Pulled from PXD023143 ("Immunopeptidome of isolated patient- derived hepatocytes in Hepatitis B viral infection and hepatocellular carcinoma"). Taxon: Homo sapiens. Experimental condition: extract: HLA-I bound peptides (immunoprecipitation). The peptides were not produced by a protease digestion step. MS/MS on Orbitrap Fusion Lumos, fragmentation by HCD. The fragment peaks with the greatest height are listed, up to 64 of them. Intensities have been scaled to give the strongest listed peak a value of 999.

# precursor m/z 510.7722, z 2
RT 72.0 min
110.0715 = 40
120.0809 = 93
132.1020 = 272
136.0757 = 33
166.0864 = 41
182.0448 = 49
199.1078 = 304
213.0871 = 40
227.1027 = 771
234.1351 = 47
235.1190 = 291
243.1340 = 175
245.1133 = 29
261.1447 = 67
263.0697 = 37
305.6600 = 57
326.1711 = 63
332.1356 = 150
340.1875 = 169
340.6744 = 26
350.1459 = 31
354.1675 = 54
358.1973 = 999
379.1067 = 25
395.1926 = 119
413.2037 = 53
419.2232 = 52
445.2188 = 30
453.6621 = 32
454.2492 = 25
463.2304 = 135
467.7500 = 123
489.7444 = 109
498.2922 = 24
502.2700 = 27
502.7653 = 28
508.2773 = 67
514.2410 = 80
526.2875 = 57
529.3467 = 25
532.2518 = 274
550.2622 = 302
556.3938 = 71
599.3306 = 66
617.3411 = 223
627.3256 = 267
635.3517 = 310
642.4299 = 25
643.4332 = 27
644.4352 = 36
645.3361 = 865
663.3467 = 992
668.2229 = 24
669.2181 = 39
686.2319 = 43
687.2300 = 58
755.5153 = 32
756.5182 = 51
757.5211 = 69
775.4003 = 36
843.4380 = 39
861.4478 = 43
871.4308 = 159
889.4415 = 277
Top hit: HPDLSIPEL - 99%
Modified residues: none
Molecular formula: C46H73N11O15
Error: +1.1 ppm
Explained intensity: 75%
Backbone bonds with an ion: 7 of 8
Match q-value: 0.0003
Source protein: Afamin (AFM, P43652)
Measured neutral mass: 1019.530 Da
Peak assignments: {"y(1)": 132.1020, "y(2)": 261.1447, "y(3)": 358.1973, "b(2)": 235.1190, "b(3)": 350.1459, "b(4)": 463.2304, "b(5)": 550.2622, "b(6)": 663.3467, "b(8)": 889.4415, "y(2)-H2O": 243.1340, "y(3)-H2O": 340.1875, "b(3)-H2O": 332.1356, "b(5)-H2O": 532.2518, "b(6)-H2O": 645.3361, "b(8)-H2O": 871.4308, "a(6)": 635.3517, "a(8)": 861.4478, "int(PE-CO)": 199.1078, "int(PD)": 213.0871, "int(PE)": 227.1027, "int(PDL)": 326.1711, "int(PDLS)": 413.2037, "int(PDLSI)": 526.2875, "Imm-H": 110.0715}